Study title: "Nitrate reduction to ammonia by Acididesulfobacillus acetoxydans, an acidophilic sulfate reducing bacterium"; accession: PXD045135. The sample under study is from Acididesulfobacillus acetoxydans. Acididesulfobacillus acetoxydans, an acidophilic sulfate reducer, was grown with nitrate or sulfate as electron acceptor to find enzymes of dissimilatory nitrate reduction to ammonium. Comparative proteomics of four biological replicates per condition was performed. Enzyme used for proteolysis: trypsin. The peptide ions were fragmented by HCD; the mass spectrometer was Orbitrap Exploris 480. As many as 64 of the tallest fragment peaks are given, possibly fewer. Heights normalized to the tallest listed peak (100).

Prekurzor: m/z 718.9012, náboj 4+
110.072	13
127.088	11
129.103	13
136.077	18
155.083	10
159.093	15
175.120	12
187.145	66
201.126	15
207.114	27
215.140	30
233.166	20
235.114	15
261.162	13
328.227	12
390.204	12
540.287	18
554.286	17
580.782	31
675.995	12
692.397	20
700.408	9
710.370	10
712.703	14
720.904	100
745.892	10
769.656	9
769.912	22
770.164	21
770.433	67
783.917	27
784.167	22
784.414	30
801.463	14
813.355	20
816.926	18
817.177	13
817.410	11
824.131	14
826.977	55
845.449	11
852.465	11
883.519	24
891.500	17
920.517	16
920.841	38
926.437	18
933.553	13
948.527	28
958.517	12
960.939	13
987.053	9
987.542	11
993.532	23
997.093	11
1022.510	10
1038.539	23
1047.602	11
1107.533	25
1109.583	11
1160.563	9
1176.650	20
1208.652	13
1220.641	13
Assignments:
110.072  immonium H
159.093  immonium W
175.120  y1
201.126  b2
554.286  b9^2
692.397  y13^2
720.904  y14^2
770.433  y15^2
826.977  y16^2
883.519  y17^2
891.500  y24^3
920.517  y25^3
987.053  b18-17^2
997.093  y19^2
1220.641  b10
Putative IDs: {"LSWQDIHQVILVGGSTRVPAVQEAIR": "very likely"}
Chemical formula: C128H210N38O37
Monoisotopic mass: 2871.5719 Da
Bond coverage: 9 of 25
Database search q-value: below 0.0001
Source protein: Chaperone protein DnaK (dnaK, A0A8S0WDN3)
Position in protein: 300-325
Neutral mass: 2871.576 Da
Order taken from the database: W3-H7, Q8-V9, G14-I25